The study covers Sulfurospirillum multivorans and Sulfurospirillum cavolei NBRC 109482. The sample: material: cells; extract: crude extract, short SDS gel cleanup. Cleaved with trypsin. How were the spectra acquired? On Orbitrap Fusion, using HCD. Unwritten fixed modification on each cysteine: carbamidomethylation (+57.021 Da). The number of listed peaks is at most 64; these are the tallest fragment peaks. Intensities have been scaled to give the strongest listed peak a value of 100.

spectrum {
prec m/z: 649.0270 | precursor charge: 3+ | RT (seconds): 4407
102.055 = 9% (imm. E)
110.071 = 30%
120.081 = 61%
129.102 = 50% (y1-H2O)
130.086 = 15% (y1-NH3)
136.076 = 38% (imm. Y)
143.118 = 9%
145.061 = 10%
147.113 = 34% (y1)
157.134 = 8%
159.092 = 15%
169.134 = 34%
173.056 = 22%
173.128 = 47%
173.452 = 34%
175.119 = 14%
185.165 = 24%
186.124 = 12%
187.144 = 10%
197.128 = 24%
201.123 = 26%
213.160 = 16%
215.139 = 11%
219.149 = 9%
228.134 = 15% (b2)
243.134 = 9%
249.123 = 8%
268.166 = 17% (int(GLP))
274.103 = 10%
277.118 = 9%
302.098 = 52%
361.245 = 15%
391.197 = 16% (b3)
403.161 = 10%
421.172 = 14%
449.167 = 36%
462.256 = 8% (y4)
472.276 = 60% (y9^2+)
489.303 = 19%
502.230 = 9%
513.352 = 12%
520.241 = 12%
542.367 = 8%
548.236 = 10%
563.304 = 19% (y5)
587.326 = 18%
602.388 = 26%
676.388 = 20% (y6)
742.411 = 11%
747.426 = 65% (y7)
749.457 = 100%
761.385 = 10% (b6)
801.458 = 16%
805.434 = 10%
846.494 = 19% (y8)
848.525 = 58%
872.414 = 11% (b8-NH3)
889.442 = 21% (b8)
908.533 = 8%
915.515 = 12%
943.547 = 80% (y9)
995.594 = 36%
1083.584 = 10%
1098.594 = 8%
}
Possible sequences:
1. INYLQEAGLPVALTTVDK: 99%
Mods: none
Elemental formula: C88H145N21O28
Calculated mass: 1944.0568 Da
Intensity explained: 35%
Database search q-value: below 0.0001
From protein: NADH-quinone oxidoreductase subunit B (nuoB, A0AA86DX13)
Protein positions: 6-23
Residues whose order the peaks leave open: I1-N2, L4-E6, A7-G8, T15-D17